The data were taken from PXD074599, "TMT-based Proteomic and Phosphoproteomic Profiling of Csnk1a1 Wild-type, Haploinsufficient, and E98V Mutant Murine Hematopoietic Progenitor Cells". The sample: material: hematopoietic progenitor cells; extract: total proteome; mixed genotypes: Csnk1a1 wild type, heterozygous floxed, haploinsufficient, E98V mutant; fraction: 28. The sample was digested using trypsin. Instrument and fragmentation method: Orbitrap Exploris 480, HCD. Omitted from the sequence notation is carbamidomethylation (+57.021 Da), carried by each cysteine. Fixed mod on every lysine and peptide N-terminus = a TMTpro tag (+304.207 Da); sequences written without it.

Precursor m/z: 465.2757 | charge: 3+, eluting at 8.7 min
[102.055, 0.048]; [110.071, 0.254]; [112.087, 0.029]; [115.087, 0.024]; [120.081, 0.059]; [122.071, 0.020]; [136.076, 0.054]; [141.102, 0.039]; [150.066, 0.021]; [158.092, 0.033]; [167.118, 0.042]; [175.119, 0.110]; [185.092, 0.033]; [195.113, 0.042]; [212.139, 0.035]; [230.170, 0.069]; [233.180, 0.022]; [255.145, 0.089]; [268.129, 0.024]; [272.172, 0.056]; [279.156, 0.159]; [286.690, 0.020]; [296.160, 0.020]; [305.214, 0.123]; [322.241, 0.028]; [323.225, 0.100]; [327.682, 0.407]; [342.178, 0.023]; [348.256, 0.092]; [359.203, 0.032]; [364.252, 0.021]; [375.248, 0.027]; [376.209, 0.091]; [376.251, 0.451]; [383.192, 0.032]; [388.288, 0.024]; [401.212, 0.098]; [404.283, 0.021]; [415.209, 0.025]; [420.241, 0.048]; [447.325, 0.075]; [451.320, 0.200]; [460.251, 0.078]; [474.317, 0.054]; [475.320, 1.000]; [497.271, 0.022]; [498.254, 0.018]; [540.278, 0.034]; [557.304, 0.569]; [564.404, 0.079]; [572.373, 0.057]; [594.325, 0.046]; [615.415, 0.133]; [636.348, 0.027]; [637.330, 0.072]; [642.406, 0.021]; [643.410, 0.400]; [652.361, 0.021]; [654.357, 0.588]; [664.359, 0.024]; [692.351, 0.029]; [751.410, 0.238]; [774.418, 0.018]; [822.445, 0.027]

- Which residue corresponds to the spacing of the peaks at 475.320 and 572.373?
  Gap: 97.053 | Match: proline (P) | Residue mass: 97.053

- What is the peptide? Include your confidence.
  * AVPAPPPTSPR [firm, 99%]

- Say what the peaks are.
  112.087 immonium R-NH3, 158.092 y1-NH3, 167.118 internal-PP-CO, 175.119 y1, 185.092 internal-SP, 195.113 internal-PP, 255.145 y2-NH3, 272.172 y2, 279.156 y5(2+), 296.160 internal-PPT, 305.214 whole tag, 327.682 y6(2+), 342.178 y3-NH3, 348.256 a1, 359.203 y3, 376.209 y7(2+), 376.251 b1, 383.192 internal-PPTS, 447.325 a2, 460.251 y4, 475.320 b2, 540.278 y5-NH3, 557.304 y5, 572.373 b3, 615.415 a4, 636.348 y6-H2O, 637.330 y6-NH3, 643.410 b4, 654.357 y6, 751.410 y7, 822.445 y8

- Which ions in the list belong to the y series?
  y1, y2, y3, y4, y5, y6, y7 and y8.